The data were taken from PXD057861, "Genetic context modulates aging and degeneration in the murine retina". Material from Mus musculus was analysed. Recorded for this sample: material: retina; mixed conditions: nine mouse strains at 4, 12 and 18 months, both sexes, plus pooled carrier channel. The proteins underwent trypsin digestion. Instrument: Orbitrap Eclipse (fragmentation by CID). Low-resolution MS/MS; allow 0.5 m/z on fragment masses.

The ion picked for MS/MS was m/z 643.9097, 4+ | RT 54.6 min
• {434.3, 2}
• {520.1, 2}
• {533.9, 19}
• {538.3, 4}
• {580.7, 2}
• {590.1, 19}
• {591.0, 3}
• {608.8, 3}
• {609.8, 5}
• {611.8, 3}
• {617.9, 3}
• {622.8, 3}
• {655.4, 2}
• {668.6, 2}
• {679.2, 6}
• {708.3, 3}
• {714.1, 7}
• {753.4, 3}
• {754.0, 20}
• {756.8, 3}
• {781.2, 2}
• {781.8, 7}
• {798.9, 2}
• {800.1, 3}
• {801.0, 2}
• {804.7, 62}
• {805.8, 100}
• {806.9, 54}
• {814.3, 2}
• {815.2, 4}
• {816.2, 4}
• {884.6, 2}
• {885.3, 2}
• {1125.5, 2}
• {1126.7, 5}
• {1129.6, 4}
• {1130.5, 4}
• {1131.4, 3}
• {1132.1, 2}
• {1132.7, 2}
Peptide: (tmtpro)-ESLK(tmtpro)PATK(tmtpro)PVASK(tmtpro)
Estimated confidence: 99%
Other possibilities: -
PTMs: a TMTpro tag on the N-terminus, a TMTpro tag on K4, a TMTpro tag on K8 and a TMTpro tag on K13
Mass error: -0.4 ppm
Matched intensity: 57%
From protein: Microtubule-associated protein 1B (Map1b, P14873)
Residues: 543-555
Species: Mus musculus
Residues whose order the peaks leave open: E1-K4, P5-T7, P9-K13
Fragment annotation:
| m/z | ion |
|---|---|
| 805.8 | y5 |
| 754.0 | y9(2+) |
| 533.9 | b4(2+) |
| 668.6 | b7(2+) |
| 590.1 | b8(3+) |
| 806.9 | y5 13C |